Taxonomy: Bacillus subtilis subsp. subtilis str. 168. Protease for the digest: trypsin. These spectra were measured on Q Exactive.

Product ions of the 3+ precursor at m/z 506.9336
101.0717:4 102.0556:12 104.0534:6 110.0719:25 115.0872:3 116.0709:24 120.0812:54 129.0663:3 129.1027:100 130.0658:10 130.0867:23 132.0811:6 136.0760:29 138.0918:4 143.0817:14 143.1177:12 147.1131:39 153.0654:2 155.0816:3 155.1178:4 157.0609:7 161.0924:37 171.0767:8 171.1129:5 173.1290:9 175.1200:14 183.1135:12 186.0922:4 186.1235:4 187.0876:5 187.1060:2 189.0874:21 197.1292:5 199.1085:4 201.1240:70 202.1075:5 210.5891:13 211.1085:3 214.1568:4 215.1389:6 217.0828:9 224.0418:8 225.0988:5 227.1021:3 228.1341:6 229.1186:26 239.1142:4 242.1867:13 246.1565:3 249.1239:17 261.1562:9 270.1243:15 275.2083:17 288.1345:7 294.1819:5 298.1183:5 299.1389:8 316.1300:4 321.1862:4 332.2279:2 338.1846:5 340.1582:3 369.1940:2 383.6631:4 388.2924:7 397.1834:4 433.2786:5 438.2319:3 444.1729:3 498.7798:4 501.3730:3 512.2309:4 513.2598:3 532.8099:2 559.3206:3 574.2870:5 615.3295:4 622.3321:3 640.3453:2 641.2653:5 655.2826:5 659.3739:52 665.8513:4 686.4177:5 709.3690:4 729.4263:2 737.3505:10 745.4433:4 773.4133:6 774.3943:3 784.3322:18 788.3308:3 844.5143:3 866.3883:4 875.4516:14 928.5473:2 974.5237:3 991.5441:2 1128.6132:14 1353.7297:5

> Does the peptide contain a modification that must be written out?
Yes, it bears oxidation on M6.

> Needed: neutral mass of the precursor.
In daltons, 1517.779, from (m/z − 1.00728) × 3.

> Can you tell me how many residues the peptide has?
Its length is 13 residues.

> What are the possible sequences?
TSTTHM[Oxidation]VDEILKK
Probability correct: 99%

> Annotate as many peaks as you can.
- y1, 147.1131
- y2, 275.2083
- y3, 388.2924
- y4, 501.3730
- y6, 745.4433
- y7, 844.5143
- y8, 991.5441
- y9, 1128.6132
- y10++, 615.3295
- y11++, 665.8513
- y12++, 709.3690
- b2, 189.0874
- y1-H2O, 129.1027
- y1-NH3, 130.0867
- y8-NH3, 974.5237
- y12-CH4SO, 1353.7297
- b2-H2O, 171.0767
- a2, 161.0924
- TTH internal, 340.1582
- imm E, 102.0556
- imm M, 104.0534
- imm H, 110.0719

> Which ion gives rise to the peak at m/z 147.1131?
The peak at m/z 147.1131 is y1: the last residue (K), charge 1+.